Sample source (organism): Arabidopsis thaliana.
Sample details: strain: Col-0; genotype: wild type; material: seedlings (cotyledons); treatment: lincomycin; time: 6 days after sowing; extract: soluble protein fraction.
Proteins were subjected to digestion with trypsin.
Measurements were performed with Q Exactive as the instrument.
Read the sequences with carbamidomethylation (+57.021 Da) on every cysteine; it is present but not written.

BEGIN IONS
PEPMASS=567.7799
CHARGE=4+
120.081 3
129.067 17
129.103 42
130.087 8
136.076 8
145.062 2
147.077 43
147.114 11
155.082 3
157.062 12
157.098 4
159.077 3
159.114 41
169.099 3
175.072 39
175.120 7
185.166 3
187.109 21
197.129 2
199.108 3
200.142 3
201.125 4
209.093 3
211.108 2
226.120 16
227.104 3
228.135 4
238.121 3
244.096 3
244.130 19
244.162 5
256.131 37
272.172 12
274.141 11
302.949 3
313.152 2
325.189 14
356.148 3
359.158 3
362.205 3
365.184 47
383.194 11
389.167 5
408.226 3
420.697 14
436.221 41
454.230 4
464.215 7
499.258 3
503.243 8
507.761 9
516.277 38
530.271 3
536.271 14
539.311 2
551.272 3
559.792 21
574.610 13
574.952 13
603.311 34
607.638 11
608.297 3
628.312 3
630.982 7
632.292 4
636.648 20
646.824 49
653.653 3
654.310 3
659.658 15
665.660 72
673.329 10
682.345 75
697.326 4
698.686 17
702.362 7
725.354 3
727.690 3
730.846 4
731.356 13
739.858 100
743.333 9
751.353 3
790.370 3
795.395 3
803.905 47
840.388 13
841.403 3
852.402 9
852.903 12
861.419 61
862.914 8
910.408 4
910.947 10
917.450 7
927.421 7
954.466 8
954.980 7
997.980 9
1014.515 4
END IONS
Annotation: y1 (175.120); y2 (272.172); y8^2 (516.277); y9^2 (559.792); y10^2 (603.311); y11^2 (646.824); y12^2 (682.345); y13^2 (739.858); y14^2 (803.905); y14^3 (536.271); y15^2 (861.419); y15^3 (574.610); y16^2 (910.947); y16^3 (607.638); y17^2 (954.466); y17^3 (636.648); y18^2 (997.980); y18^3 (665.660); y19^3 (698.686); y20^3 (727.690); b2 (175.072); b3 (274.141); y4-NH3 (539.311); y8-NH3 (1014.515); y8-NH3^2 (507.761); y9-NH3^2 (551.272); y12-H2O^2 (673.329); y13-H2O^2 (730.846); y14-NH3^2 (795.395); y15-H2O^2 (852.402); y15-NH3^2 (852.903); b2-H2O (157.062); b3-H2O (256.131); a2 (147.077); int. AS (159.077); int. SV-CO (159.114); int. SV-H2O (169.099); int. SV (187.109); int. DK (244.130); int. PSQ (313.152); int. DKD (359.158); int. SSVD (389.167); imm Y (136.076)
Best candidate: SSVSSVDKDASSSPSQYQRPR (confidence 0.99)
Calculated mass: 2267.0778 Da; Bond coverage: 15 of 20; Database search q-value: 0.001; Termini: one end was not made by the enzyme; Order not shown by the fragments: P14-R19